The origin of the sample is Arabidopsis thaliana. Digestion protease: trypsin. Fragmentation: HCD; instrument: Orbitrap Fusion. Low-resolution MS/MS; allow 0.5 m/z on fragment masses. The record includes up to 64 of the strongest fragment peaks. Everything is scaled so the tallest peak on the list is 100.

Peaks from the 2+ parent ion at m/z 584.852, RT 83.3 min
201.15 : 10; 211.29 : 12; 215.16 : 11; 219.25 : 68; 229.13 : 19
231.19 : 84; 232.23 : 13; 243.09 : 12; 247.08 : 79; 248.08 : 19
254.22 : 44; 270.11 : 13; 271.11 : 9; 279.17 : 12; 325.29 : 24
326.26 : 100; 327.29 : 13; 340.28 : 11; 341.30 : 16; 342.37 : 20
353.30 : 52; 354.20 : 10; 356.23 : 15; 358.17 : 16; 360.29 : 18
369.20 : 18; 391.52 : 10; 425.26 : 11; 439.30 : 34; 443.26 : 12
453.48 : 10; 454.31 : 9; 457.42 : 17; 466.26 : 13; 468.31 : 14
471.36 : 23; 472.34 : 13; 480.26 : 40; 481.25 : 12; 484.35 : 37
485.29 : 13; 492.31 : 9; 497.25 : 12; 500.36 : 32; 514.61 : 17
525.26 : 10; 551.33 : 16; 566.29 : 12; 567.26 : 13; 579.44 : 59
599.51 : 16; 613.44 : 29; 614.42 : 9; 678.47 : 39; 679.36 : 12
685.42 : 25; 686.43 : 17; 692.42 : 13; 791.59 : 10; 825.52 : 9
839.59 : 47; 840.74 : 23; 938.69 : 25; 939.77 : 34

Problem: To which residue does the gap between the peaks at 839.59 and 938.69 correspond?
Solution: The difference is 99.10, which corresponds to valine (V), residue mass 99.07.

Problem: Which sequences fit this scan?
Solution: VFLPIDPGVVL [near certain]

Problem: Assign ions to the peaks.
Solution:
a2 219.25
b2-H2O 229.13
y2 231.19
b2 247.08
b3 360.29
b4-H2O 439.30
b4 457.42
y5 484.35
y5 13C 485.29
y6 599.51
b6 685.42
b8 839.59
b8 13C 840.74
b9 938.69

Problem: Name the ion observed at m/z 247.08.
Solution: Ion: b2. m/z: 247.08. Corresponds to the first 2 residues (VF), charge 1+.

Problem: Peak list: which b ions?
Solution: b2, b3, b4, b6, b8 and b9.